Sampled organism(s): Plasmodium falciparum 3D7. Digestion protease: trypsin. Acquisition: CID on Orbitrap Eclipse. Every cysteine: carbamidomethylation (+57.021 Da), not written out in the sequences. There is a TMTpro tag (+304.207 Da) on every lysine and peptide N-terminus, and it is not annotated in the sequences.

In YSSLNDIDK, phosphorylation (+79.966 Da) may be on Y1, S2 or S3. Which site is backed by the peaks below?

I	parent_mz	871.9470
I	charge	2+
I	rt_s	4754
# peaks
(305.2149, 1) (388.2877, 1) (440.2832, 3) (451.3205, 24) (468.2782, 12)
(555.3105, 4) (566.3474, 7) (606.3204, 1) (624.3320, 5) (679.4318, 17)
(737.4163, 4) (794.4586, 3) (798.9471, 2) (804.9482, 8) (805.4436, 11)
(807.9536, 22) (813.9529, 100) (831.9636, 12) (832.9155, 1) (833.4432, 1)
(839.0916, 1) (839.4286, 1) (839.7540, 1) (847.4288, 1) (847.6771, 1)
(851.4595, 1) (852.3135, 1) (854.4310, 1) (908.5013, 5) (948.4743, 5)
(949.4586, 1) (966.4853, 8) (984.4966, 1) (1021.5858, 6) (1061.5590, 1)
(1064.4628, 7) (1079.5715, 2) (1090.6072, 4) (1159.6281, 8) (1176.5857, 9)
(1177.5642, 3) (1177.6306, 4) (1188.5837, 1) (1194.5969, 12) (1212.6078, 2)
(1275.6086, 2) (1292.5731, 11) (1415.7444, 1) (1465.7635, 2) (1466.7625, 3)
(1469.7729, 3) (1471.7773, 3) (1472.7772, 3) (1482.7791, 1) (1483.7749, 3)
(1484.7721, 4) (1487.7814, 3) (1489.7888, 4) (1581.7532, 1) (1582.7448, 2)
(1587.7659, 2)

Site = S3; peptide = YSS[Phospho]LNDIDK. For b(2) at 555.3105 and y(7) at 1188.5837, S3 gives a match and placement on S2 gives none. What is seen for b(1) at 468.2782, b(2) at 555.3105 and y(8) at 1275.6086 fits S3 and does not fit Y1.

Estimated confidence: 99%
Assignments: whole tag = 305.2149, a(1) = 440.2832, y(1) = 451.3205, b(1) = 468.2782, b(2) = 555.3105, y(2) = 566.3474, b(3)-H3PO4 = 624.3320, y(3) = 679.4318, b(4)-H3PO4 = 737.4163, y(4) = 794.4586, b(5)-H3PO4 = 851.4595, y(5) = 908.5013, b(6)-H3PO4 = 966.4853, y(6) = 1021.5858, b(6) = 1064.4628, b(7)-H3PO4 = 1079.5715, y(7)-H3PO4 = 1090.6072, y(8)-H3PO4 = 1177.6306, y(7) = 1188.5837, b(8)-H3PO4 = 1194.5969, y(8) = 1275.6086, b(8) = 1292.5731